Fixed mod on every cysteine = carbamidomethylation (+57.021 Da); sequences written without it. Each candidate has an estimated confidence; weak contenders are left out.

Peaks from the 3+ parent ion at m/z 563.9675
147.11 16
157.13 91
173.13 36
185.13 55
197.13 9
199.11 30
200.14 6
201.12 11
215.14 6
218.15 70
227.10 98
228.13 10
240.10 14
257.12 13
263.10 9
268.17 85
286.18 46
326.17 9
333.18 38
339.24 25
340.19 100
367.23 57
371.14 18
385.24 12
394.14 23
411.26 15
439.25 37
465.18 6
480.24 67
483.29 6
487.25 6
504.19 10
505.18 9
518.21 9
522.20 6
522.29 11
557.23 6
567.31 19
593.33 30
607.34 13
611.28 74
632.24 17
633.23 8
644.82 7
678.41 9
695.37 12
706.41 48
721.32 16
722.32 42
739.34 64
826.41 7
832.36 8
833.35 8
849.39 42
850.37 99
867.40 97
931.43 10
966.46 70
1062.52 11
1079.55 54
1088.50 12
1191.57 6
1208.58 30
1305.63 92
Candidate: ALTVPELVQQMFDAK
Probability: 0.99
Molecular formula: C76H124N18O23S; Theoretical neutral mass: 1688.8807 Da; Bonds covered: 13 of 14; Order not fixed by the main ion series: A1-L2
Ion assignments: {"y1": 147.11, "a2": 157.13, "b2": 185.13, "int VP": 197.13, "int PE-CO": 199.11, "y2-H2O": 200.14, "y2-NH3": 201.12, "int LT": 215.14, "y2": 218.15, "int PE": 227.10, "int VQ": 228.13, "int QQ": 257.12, "int FD": 263.10, "b3-H2O": 268.17, "b3": 286.18, "int VPE": 326.17, "y3": 333.18, "int PEL": 340.19, "b4-H2O": 367.23, "b4": 385.24, "int MFD": 394.14, "int LTVP": 411.26, "int VPEL": 439.25, "int MFDA": 465.18, "y4": 480.24, "int QMFD": 522.20, "int PELVQ": 567.31, "b6-H2O": 593.33, "y5": 611.28, "y11-NH3++": 644.82, "int PELVQQ": 695.37, "b7-H2O": 706.41, "y6-H2O": 721.32, "y6-NH3": 722.32, "y6": 739.34, "y7-H2O": 849.39, "y7-NH3": 850.37, "y7": 867.40, "y8": 966.46, "y9-NH3": 1062.52, "y9": 1079.55, "y10-NH3": 1191.57, "y10": 1208.58, "y11": 1305.63}

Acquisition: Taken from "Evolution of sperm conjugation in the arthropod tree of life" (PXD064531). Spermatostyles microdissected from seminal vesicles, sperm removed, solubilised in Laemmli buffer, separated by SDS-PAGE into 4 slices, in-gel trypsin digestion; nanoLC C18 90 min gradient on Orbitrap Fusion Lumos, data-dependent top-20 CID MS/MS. Sample details: organism: Cuerna striata; material: spermatostyles (pooled from several males); extract: SDS-PAGE gel slice, in-gel tryptic digest; fraction: gel slice 2. The proteins were cleaved with trypsin. Source instrument: Orbitrap Fusion Lumos.